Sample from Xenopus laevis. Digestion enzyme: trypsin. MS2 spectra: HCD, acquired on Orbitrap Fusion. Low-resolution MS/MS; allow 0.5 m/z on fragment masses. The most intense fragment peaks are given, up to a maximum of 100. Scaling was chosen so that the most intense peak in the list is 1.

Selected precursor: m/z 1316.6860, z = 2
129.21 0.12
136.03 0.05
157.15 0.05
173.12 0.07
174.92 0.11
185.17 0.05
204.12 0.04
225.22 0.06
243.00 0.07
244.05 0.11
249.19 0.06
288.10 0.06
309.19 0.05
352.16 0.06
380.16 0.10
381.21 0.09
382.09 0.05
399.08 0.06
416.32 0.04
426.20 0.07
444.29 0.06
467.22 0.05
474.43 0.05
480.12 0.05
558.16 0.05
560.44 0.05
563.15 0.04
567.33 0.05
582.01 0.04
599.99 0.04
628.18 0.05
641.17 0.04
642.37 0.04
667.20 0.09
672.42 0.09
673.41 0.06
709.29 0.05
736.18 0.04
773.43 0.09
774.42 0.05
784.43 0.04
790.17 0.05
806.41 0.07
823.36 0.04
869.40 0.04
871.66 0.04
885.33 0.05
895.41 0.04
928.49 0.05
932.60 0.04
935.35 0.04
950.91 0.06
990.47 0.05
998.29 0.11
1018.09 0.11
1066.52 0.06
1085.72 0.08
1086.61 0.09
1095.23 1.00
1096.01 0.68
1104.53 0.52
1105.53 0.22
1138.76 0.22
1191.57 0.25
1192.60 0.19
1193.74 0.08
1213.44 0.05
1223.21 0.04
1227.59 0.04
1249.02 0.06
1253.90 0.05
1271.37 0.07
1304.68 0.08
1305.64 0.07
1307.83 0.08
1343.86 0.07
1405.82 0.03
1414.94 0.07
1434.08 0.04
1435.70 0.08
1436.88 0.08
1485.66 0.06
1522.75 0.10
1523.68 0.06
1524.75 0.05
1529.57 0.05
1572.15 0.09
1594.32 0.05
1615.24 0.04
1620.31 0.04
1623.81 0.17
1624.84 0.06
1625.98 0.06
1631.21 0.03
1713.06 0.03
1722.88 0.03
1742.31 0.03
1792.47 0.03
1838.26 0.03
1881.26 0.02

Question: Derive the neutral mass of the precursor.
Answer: That works out to 2631.357 Da: (m/z − 1.00728) × 2.

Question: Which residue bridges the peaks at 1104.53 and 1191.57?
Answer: A difference of 87.04 is observed; it matches serine (S), residue mass 87.03.

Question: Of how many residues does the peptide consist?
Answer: 27 residues in total.

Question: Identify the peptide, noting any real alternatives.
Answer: GVSLSPGPGASVTSMLSPSFTPTSVIR [99%]

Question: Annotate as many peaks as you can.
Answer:
* 174.92 = y1
* 288.10 = y2
* 672.42 = y6
* 773.43 = y7
* 1104.53 = y10
* 1191.57 = y11
* 1304.68 = y12
* 1435.70 = y13
* 1522.75 = y14
* 1623.81 = y15
* 1722.88 = y16
* 1018.09 = y20++
* 1095.23 = y22++
* 1138.76 = y23++
* 244.05 = b3
* 444.29 = b5
* 823.36 = b10
* 990.47 = y9-NH3
* 426.20 = b5-H2O
* 129.21 = a2
* 667.20 = a8
* 1307.83 = p-H2O++
* 774.42 = y7 M+1
* 1105.53 = y10 M+1
* 1192.60 = y11 M+1
* 1305.64 = y12 M+1
* 1436.88 = y13 M+1
* 1523.68 = y14 M+1
* 1624.84 = y15 M+1

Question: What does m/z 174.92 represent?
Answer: It is y1 at m/z 174.92: the last residue (R), charge 1+.